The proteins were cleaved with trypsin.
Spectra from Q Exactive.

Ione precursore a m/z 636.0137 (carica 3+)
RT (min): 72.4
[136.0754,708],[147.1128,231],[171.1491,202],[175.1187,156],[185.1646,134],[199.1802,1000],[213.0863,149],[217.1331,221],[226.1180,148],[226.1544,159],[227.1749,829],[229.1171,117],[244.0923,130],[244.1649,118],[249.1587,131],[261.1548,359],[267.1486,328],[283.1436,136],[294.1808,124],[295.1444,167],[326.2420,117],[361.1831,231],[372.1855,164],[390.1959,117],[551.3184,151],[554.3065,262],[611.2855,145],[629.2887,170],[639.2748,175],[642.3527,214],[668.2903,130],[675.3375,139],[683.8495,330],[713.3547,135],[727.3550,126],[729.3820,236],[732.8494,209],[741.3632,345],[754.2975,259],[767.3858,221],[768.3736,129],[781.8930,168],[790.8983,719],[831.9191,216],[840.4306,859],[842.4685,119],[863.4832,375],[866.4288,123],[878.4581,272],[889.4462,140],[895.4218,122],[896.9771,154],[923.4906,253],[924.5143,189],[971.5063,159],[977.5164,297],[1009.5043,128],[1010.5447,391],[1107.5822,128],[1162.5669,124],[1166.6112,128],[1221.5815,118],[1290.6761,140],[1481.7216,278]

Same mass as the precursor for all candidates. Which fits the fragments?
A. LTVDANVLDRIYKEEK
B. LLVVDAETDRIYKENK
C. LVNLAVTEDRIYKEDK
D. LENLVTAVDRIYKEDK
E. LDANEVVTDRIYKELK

B. Looking at matched b and y ions, we get 3 for A, 12 for B, 2 for C, 2 for D and 4 for E.

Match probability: 0.99
Peak annotations: 136.0754 imm. Y, 147.1128 y1+, 199.1802 a2+, 227.1749 b2+, 244.0923 EN internal, 261.1548 y2+, 326.2420 b3+, 372.1855 y3-H2O+, 390.1959 y3+, 675.3375 y11-NH3++, 683.8495 y11++, 732.8494 y12-NH3++, 741.3632 y12++, 781.8930 y13-H2O++, 790.8983 y13++, 831.9191 y14-NH3++, 840.4306 y14++, 896.9771 y15++, 1166.6112 y9+, 1481.7216 y12+